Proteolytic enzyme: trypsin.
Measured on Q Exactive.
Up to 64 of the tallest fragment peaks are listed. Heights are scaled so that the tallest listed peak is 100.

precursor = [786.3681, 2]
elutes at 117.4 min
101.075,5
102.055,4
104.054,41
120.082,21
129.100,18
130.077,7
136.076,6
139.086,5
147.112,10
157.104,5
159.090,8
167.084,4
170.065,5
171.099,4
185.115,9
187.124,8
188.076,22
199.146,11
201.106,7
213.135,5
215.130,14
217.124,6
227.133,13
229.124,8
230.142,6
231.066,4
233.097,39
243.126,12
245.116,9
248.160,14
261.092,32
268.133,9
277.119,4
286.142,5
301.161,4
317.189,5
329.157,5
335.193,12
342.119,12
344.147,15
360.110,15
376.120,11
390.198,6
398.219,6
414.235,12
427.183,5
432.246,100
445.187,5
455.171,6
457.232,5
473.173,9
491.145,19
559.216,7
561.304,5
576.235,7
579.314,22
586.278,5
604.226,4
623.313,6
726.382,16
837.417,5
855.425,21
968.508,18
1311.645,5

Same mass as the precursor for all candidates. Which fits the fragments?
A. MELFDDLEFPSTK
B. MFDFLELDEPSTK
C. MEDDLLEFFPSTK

The peptide is MEDDLLEFFPSTK (C). The counts of b and y ions that match are 7 for A, 4 for B and 13 for C.

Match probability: 99%
Fragment annotation: 102.06 -> immonium E, 104.05 -> immonium M, 120.08 -> immonium F, 147.11 -> y1+, 233.10 -> a2+, 248.16 -> y2+, 261.09 -> b2+, 277.12 -> internal-EF, 286.14 -> internal-PST, 335.19 -> y3+, 344.15 -> internal-DDL, 376.12 -> b3+, 414.24 -> y4-H2O+, 432.25 -> y4+, 457.23 -> internal-DDLL, 491.15 -> b4+, 561.30 -> y5-H2O+, 576.24 -> a5+, 579.31 -> y5+, 604.23 -> b5+, 726.38 -> y6+, 837.42 -> y7-H2O+, 855.43 -> y7+, 968.51 -> y8+, 1311.65 -> y11+